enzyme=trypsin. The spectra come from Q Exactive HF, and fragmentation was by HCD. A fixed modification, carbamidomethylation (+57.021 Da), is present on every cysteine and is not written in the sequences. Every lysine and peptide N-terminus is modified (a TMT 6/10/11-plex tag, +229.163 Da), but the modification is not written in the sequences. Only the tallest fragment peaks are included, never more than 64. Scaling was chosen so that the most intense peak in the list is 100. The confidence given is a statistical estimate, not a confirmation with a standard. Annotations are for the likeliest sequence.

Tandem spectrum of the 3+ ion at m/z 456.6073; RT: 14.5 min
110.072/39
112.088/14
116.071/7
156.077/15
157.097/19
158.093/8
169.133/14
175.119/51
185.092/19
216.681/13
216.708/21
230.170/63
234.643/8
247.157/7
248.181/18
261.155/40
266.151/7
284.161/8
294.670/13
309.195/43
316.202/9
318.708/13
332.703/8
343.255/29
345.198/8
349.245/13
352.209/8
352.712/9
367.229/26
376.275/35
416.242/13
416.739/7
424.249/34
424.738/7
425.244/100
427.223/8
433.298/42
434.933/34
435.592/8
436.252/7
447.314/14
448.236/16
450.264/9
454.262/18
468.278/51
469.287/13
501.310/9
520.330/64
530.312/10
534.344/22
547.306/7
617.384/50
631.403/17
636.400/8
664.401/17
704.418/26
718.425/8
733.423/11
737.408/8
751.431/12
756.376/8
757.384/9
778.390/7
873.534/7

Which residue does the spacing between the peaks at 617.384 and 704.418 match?
It works out to 87.034, which fits serine (S) (residue mass 87.032).

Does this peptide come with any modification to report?
Modifications to report: none.

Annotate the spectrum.
- y1 +K, 376.275
- y2 +G, 433.298
- y3 +S, 520.330
- y4 +P, 617.384
- y4(2+), 309.195
- y5 +S, 704.418
- y5(2+), 352.712
- b1 +H, 367.229
- b2 +T, 468.278
- b2(2+), 234.643
- b4 +PV, 664.401
- b4(2+), 332.703
- b5 +S, 751.431
- b2-H2O, 450.264
- b5-H2O, 733.423
- a4, 636.400
- internal PVS-H2O, 266.151
- internal PVS, 284.161
- immonium H, 110.072
- intact tag, 230.170

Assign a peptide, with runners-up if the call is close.
HTPVSPSGK
Chance of being right: 99%
Lower-ranked matches: n/a

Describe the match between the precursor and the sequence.
m/z calculated: 456.6064. Resulting error: +1.9 ppm.

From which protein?
Ankyrin 2 (Ank2, F1M5N3), residues 1857 to 1865; it is shared, with other genes numbering 1.

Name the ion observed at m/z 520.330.
That's y3 at m/z 520.330, in other words the last 3 residues (SGK), charge 1+.

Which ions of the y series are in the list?
y1, y2, y3, y4 and y5.